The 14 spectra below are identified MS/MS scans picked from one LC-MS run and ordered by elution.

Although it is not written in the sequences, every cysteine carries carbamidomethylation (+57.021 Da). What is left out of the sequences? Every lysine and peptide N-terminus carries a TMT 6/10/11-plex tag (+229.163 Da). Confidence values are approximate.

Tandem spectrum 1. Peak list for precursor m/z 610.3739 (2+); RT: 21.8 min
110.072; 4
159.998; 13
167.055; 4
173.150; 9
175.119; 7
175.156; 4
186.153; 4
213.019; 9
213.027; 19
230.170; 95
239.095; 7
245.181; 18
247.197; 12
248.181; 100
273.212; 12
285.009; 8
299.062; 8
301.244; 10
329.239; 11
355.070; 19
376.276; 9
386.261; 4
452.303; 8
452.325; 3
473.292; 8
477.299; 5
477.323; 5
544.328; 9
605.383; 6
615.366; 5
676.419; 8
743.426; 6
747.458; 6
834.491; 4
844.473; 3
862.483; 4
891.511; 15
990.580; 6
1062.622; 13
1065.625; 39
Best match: VGSAAQTK 0.99
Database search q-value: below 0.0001
Order taken from the database: none
Marked peaks: y1 = 376.276 | y2 = 477.323 | y3 = 605.383 | y4 = 676.419 | y5 = 747.458 | y6 = 834.491 | y7 = 891.511 | b1 = 329.239 | b2 = 386.261 | b3 = 473.292 | b4 = 544.328 | b5 = 615.366 | b6 = 743.426 | b7 = 844.473 | a1 = 301.244 | tag ion = 230.170

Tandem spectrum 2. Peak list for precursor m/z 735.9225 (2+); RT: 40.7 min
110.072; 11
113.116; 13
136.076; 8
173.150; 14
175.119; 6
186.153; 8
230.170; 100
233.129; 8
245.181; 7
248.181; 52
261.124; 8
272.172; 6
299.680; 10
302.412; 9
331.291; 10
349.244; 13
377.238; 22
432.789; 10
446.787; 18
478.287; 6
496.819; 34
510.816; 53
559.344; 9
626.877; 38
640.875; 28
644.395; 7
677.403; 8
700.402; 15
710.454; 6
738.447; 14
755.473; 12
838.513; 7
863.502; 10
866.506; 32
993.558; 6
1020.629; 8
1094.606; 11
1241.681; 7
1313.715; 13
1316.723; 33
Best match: FTGKQPYTA 0.99
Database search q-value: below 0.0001
Order taken from the database: G3-K4, T8-A9
Marked peaks: y7 = 993.558 | y8 = 1094.606 | b1 = 377.238 | b2 = 478.287 | b4^2 = 446.787 | b5 = 1020.629 | b5^2 = 510.816 | b6^2 = 559.344 | b7^2 = 640.875 | a1 = 349.244 | int. TGKQ = 644.395 | imm(Y) = 136.076 | tag ion = 230.170

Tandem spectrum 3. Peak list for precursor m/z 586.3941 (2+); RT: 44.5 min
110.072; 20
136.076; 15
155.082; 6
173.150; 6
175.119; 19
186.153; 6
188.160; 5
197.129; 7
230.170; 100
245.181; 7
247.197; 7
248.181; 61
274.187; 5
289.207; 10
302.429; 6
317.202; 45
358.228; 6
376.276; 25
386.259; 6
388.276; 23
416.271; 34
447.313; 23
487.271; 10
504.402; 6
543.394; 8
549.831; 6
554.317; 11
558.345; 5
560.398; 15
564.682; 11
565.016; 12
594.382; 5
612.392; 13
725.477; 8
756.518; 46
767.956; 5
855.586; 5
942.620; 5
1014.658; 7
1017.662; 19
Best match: SVPVIAK 0.99
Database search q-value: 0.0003
Order taken from the database: P3-V4
Marked peaks: y1 = 376.276 | y2 = 447.313 | y3 = 560.398 | y5 = 756.518 | y6 = 855.586 | b1 = 317.202 | b2 = 416.271 | b4 = 612.392 | b5 = 725.477 | b4-H2O = 594.382 | a1 = 289.207 | a2 = 388.276 | tag ion = 230.170

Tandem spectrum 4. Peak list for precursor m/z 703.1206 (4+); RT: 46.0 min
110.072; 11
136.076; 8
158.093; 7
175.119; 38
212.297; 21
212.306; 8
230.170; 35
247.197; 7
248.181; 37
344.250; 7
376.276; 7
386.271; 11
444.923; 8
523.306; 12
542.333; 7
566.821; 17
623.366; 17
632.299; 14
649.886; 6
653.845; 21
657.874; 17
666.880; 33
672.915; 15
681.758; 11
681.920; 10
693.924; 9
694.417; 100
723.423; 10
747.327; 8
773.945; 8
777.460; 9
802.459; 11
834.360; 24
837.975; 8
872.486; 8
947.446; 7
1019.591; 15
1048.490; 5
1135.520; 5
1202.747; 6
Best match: GSGKEQSISITGASTLSDNEVDR 0.99
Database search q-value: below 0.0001
Order taken from the database: G1-Q6, N19-D22
Marked peaks: y1 = 175.119 | y5 = 632.299 | y6 = 747.327 | y7 = 834.360 | y8 = 947.446 | y9 = 1048.490 | y10 = 1135.520 | b6^2 = 523.306 | b7^2 = 566.821 | b8^2 = 623.366 | b9^2 = 666.880 | b10^2 = 723.423 | b11^2 = 773.945 | b12^2 = 802.459 | b13^2 = 837.975 | y1-NH3 = 158.093 | b9-H2O^2 = 657.874 | b14-H2O^2 = 872.486 | tag ion = 230.170

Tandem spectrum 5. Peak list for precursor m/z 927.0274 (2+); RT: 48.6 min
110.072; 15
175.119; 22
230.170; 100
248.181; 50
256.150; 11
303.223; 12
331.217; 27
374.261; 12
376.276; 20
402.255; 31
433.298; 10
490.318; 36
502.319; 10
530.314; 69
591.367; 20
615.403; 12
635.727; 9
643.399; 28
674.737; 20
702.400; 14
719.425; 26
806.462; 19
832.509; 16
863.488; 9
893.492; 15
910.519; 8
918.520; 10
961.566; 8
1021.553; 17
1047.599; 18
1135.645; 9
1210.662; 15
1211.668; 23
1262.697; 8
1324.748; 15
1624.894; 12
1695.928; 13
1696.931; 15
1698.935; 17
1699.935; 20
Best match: TAQIYSQIQTGGK 0.99
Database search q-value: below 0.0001
Order taken from the database: none
Marked peaks: y1 = 376.276 | y2 = 433.298 | y3 = 490.318 | y4 = 591.367 | y5 = 719.425 | y6 = 832.509 | y8 = 1047.599 | y9 = 1210.662 | b1 = 331.217 | b2 = 402.255 | b3 = 530.314 | b4 = 643.399 | b5 = 806.462 | b6 = 893.492 | b7 = 1021.553 | b9 = 1262.697 | y5-NH3 = 702.400 | a1 = 303.223 | a2 = 374.261 | a3 = 502.319 | a4 = 615.403 | precursor-NH3^2 = 918.520 | tag ion = 230.170

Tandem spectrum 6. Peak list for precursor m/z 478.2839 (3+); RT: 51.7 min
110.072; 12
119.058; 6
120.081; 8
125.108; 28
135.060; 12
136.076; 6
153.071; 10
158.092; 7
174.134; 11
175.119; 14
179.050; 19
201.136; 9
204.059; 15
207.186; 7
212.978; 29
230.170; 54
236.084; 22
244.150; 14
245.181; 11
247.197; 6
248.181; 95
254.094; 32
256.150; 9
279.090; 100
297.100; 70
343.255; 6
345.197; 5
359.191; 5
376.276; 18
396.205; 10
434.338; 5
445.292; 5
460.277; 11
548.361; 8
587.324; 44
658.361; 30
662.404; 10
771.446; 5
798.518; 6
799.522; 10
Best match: LEDAINATK 0.99
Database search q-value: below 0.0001
Order taken from the database: E2-D3, A7-T8
Marked peaks: y1 = 376.276 | y3 = 548.361 | y4 = 662.404 | b1 = 343.255 | b3 = 587.324 | b4 = 658.361 | b5 = 771.446 | tag ion = 230.170

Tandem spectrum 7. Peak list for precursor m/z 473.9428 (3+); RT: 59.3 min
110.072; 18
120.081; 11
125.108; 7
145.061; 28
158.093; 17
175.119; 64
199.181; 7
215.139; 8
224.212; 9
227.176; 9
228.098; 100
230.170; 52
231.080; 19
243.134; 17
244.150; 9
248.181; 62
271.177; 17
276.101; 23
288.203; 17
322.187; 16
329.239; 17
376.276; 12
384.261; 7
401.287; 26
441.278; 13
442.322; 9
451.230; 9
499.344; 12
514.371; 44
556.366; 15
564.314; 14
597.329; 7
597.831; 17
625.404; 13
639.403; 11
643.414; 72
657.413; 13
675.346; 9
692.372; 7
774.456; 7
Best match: VLGGTAQLEFR 0.99
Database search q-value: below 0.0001
Order taken from the database: none
Marked peaks: y1 = 175.119 | y2 = 322.187 | y3 = 451.230 | y4 = 564.314 | y5 = 692.372 | b1 = 329.239 | b2 = 442.322 | b3 = 499.344 | b4 = 556.366 | b5 = 657.413 | y1-NH3 = 158.093 | y5-NH3 = 675.346 | b5-H2O = 639.403 | imm(F) = 120.081 | tag ion = 230.170

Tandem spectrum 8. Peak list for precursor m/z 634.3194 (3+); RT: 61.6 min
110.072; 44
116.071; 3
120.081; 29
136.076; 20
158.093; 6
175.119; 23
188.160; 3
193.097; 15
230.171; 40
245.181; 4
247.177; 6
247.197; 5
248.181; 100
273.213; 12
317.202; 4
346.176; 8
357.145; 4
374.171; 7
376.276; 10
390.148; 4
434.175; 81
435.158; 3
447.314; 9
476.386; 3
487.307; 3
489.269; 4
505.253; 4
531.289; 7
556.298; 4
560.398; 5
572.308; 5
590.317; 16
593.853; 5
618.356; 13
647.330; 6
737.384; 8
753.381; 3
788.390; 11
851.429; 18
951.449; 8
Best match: MGATFNVYGAEGGIER 0.99
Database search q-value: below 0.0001
Order taken from the database: M1-A3, G9-E11, G12-E15
Marked peaks: y1 = 175.119 | y5 = 531.289 | y8 = 788.390 | y9 = 951.449 | b3 = 489.269 | b4 = 590.317 | b5 = 737.384 | b6 = 851.429 | y1-NH3 = 158.093 | b4-H2O = 572.308 | imm(F) = 120.081 | imm(Y) = 136.076 | tag ion = 230.171

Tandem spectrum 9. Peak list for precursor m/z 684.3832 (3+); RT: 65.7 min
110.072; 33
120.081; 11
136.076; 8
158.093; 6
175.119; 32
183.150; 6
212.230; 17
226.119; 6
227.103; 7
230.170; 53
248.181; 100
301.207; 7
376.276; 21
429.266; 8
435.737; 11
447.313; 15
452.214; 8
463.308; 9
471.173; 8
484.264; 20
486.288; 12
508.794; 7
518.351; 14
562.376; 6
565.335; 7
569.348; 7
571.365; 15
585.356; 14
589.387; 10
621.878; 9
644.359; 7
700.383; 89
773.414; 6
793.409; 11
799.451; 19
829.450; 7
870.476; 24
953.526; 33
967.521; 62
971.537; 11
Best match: AQGVDVATIPPQEIIDR 0.99
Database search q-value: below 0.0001
Order taken from the database: A7-T8, Q12-D16
Marked peaks: y1 = 175.119 | y6 = 773.414 | y7^2 = 435.737 | y8 = 967.521 | y8^2 = 484.264 | b1 = 301.207 | b2 = 429.266 | b3 = 486.288 | b4 = 585.356 | b5 = 700.383 | b6 = 799.451 | b8 = 971.537 | y1-NH3 = 158.093 | b8-H2O = 953.526 | int. PQ = 226.119 | int. PPQE = 452.214 | tag ion = 230.170

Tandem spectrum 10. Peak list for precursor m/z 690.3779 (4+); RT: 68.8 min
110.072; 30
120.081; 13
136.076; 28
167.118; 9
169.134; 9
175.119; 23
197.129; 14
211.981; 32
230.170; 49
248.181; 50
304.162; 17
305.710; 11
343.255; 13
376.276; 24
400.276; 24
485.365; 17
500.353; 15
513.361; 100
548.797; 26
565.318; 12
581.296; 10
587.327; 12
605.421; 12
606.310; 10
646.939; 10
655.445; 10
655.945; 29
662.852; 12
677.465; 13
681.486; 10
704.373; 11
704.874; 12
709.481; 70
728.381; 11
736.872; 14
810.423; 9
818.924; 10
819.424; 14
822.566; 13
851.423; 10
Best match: LGIPVITATQM[Oxidation]LDSM[Oxidation]VSNPRPTR 0.90
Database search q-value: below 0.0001
Order taken from the database: P4-V5, T7-T22
Marked peaks: y1 = 175.119 | b1 = 343.255 | b2 = 400.276 | b3 = 513.361 | b5 = 709.481 | b6 = 822.566 | y7-NH3 = 810.423 | a3 = 485.365 | a5 = 681.486 | tag ion = 230.170

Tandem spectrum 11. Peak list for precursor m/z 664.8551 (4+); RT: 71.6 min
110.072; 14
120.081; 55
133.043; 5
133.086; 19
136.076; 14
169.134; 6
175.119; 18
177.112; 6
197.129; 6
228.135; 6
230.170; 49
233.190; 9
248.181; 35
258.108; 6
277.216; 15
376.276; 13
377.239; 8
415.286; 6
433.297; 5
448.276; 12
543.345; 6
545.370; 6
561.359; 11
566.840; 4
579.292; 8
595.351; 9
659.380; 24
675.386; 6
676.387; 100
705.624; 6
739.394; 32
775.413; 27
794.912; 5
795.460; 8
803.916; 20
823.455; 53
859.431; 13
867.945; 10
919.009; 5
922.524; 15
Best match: FALDFVQECGAGKPVMTATR 0.99
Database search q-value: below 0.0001
Order taken from the database: G10-A11, P14-V15, M16-T19
Marked peaks: y1 = 175.119 | y5 = 579.292 | y7 = 775.413 | y8^2 = 566.840 | y9^2 = 595.351 | y11^2 = 659.380 | y12^2 = 739.394 | y13^2 = 803.916 | y14^2 = 867.945 | b1 = 377.239 | b2 = 448.276 | b3 = 561.359 | b4 = 676.387 | b5 = 823.455 | b6 = 922.524 | y13-H2O^2 = 794.912 | y14-NH3^2 = 859.431 | b3-H2O = 543.345 | a5 = 795.460 | int. PV-CO = 169.134 | int. PV = 197.129 | int. VQ = 228.135 | int. QE = 258.108 | int. GK = 415.286 | imm(F) = 120.081 | imm(C(cam)) = 133.043 | tag ion = 230.170

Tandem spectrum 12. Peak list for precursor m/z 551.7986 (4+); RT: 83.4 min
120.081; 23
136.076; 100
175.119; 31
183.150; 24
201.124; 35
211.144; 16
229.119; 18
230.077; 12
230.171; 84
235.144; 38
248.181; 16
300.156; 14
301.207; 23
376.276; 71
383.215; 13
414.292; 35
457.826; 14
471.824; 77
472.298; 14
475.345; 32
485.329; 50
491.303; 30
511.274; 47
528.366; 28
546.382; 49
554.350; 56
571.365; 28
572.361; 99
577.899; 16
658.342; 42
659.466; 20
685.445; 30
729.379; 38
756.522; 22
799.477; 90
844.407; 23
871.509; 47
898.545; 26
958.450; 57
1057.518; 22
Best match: ALASLADIYVNDAFGAAHR 0.99
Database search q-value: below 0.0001
Order taken from the database: A6-D7, I8-Y9, G15-A16, A17-H18
Marked peaks: y1 = 175.119 | y3 = 383.215 | y5 = 511.274 | y6 = 658.342 | y7 = 729.379 | y8 = 844.407 | y9 = 958.450 | y10 = 1057.518 | b1 = 301.207 | b2 = 414.292 | b3 = 485.329 | b4 = 572.361 | b5 = 685.445 | b7 = 871.509 | b4-H2O = 554.350 | int. SL = 201.124 | int. DI = 229.119 | int. ND = 230.077 | int. LAD = 300.156 | imm(F) = 120.081 | imm(Y) = 136.076 | tag ion = 230.171
Likely co-fragmented peptide: EIVIDVPLAVK [z=3] - y1 = 376.276 | b2 = 472.298 | y2 = 475.345 | y3 = 546.382 | b3 = 571.365 | y4 = 659.466 | y5 = 756.522 | b5 = 799.477 | b6 = 898.545

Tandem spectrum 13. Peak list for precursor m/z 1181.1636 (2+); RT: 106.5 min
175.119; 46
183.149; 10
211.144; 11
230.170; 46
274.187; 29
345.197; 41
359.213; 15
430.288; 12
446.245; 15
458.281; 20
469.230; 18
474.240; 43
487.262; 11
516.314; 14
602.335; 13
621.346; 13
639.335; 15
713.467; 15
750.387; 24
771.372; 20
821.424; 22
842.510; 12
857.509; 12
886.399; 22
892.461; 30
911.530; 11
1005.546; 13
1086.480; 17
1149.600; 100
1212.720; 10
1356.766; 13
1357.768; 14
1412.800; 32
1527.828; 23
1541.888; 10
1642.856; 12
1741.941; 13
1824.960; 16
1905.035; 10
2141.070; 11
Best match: DIYEAAIAAVGFPLITPSQR 0.99
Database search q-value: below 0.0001
Order taken from the database: A8-F12, P13-T16, P17-Q19
Marked peaks: y1 = 175.119 | y4 = 487.262 | y8 = 911.530 | y13 = 1356.766 | b1 = 345.197 | b2 = 458.281 | b3 = 621.346 | b4 = 750.387 | b5 = 821.424 | b6 = 892.461 | b7 = 1005.546 | a2 = 430.288 | tag ion = 230.170 | y13 M+1 = 1357.768
Likely co-fragmented peptide: EDM[Oxidation]VDDAELLELVELEVR [z=2] - y2 = 274.187 | b2 = 474.240 | y4 = 516.314 | y7 = 857.509 | y10 = 1212.720 | y12 = 1412.800 | y13 = 1527.828 | y14 = 1642.856

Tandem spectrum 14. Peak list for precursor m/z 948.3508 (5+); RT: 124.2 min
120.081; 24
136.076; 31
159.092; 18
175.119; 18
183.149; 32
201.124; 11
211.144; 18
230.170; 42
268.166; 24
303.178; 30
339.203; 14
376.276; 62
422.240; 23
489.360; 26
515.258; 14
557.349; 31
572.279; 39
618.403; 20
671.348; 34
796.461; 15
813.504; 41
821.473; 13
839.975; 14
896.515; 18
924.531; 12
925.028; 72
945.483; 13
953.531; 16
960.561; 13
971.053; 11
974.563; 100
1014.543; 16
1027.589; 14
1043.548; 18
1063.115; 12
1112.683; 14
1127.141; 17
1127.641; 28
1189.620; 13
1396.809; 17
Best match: VLNGLKETYNSLGVPIGATVQAIQAIKEVTASLVGPDAGR 0.90
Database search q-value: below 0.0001
Order taken from the database: V1-G13, V14-V20, Q24-V29, T30-L33, P36-D37, A38-G39
Marked peaks: y1 = 175.119 | y3 = 303.178 | y5 = 515.258 | y6 = 572.279 | y7 = 671.348 | y11 = 1043.548 | y17^2 = 971.053 | y18^2 = 1027.589 | y19^2 = 1063.115 | y20^2 = 1127.141 | b13^2 = 924.531 | int. PIG = 268.166 | int. PIGA = 339.203 | imm(Y) = 136.076 | tag ion = 230.170 | y20^2 M+1 = 1127.641

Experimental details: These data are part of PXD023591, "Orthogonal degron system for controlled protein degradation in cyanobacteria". The sample originates from Synechococcus elongatus PCC 7942 = FACHB-805. Recorded for this sample: strain: PCC 7942; method: TMT labelling, nanoLC-MS/MS Q Exactive HF-X, HCD DDA; mixed conditions: uninduced, 2 h induced, 4 h induced degron system (3 replicates each). For digestion, trypsin was used.